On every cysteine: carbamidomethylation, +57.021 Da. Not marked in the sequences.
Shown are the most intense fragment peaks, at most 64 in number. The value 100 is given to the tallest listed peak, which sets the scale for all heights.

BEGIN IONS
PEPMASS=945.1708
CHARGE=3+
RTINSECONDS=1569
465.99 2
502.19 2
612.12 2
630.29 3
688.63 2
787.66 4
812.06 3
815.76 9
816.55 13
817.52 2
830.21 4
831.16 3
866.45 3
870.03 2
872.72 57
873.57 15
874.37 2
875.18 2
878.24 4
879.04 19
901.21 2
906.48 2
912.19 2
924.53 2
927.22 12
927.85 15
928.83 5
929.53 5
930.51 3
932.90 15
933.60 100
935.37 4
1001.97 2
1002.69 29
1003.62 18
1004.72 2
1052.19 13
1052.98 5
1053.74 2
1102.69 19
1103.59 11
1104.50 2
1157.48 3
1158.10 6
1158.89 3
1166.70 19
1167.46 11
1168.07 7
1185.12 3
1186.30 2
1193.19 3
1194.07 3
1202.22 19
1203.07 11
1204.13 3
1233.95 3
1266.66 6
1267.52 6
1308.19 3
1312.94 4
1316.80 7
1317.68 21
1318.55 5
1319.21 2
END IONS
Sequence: VTTEAQTVFLLGVVTEAEGNKATEAVR - 0.90
Modified residues: none; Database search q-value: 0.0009; Measured neutral mass: 2832.491 Da
Explained peaks:
b5+: 502.19
b6+: 630.29
y15++: 787.66
y16++: 815.76
y17++: 872.72
y19++: 1002.69
y20++: 1052.19
y21++: 1102.69
y22++: 1166.70
y23++: 1202.22
y24++: 1266.66
y25++: 1317.68

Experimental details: Proteins were proteolysed with trypsin. Spectra were acquired on LTQ Orbitrap. The fragment scans are low resolution (about ±0.5 m/z).